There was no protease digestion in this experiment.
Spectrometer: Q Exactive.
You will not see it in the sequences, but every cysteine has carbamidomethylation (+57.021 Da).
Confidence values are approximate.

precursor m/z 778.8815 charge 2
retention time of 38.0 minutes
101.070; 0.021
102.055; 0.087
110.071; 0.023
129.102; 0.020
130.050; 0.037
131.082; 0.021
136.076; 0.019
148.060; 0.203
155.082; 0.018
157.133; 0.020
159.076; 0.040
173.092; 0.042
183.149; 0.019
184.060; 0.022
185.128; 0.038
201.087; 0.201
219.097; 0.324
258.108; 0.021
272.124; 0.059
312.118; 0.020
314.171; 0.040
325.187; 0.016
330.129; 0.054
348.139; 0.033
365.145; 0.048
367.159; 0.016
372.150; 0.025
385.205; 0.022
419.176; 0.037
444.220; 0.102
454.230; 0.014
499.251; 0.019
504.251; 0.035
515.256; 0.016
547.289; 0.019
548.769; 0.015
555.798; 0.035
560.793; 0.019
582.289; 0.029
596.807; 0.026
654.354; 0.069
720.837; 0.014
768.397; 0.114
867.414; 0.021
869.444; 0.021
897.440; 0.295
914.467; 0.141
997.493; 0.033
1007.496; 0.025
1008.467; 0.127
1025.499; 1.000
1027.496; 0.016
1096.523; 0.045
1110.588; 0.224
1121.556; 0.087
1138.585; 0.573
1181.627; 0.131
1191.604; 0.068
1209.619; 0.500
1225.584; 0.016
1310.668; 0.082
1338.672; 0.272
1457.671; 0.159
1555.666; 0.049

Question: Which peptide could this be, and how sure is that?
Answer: SAERPLNEQIAEAE
Confidence: 0.99
Runners-up: none found

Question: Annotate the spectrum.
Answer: 101.070 = Imm-Q | 102.055 = Imm-E | 130.050 = y(1)-H2O | 131.082 = a(2) | 148.060 = y(1) | 157.133 = internal-IA-CO | 159.076 = b(2) | 185.128 = internal-IA | 201.087 = y(2)-H2O | 219.097 = y(2) | 258.108 = internal-EQ | 272.124 = internal-AEA | 314.171 = internal-IAE | 325.187 = internal-PLN | 330.129 = y(3)-H2O | 348.139 = y(3) | 372.150 = internal-NEQ | 385.205 = internal-IAEA | 419.176 = y(4) | 444.220 = b(4) | 454.230 = internal-PLNE | 504.251 = b(9)-H2O 2+ | 560.793 = b(10)-H2O 2+ | 582.289 = internal-PLNEQ | 654.354 = b(6) | 768.397 = b(7) | 869.444 = a(8) | 897.440 = b(8) | 1007.496 = b(9)-H2O | 1008.467 = b(9)-NH3 | 1025.499 = b(9) | 1096.523 = y(10)-NH3 | 1110.588 = a(10) | 1121.556 = b(10)-NH3 | 1138.585 = b(10) | 1181.627 = a(11) | 1191.604 = b(11)-H2O | 1209.619 = b(11) | 1310.668 = a(12) | 1338.672 = b(12)

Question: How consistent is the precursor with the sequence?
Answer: The calculated value is m/z 778.8812, and the resulting error is +0.4 ppm.